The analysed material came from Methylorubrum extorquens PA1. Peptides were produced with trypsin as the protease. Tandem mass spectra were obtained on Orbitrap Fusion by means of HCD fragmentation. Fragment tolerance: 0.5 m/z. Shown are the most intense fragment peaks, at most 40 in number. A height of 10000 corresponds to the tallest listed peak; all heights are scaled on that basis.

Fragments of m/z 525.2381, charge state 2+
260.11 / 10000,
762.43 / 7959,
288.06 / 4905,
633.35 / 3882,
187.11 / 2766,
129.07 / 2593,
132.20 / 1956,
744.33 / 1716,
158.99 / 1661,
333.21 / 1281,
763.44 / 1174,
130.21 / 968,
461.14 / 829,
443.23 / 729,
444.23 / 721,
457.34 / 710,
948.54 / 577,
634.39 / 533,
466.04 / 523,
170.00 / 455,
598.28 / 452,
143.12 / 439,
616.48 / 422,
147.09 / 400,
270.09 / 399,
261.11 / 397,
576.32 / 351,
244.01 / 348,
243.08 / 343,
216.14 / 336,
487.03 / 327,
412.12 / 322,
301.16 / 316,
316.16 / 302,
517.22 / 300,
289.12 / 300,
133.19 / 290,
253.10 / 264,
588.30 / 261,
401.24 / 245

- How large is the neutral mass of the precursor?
  Applying (m/z − 1.00728) × 2 yields 1048.462 Da.

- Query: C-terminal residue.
  Lysine, K.

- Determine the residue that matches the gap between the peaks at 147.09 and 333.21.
  The step is 186.12; tryptophan (W) has residue mass 186.08 and matches it.

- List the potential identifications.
  TWEGDQWK
Reliability: 0.99
Alternatives: none close

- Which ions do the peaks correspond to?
  129.07 → y1-H2O
147.09 → y1
158.99 → imm(W)
260.11 → a2
270.09 → b2-H2O
288.06 → b2
316.16 → y2-NH3
333.21 → y2
443.23 → y3-H2O
461.14 → y3
576.32 → y4
633.35 → y5
634.39 → y5 isotope
744.33 → y6-H2O
762.43 → y6
763.44 → y6 isotope
948.54 → y7

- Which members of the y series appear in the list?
  y1, y2, y3, y4, y5, y6 and y7.

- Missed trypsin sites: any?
  None were missed.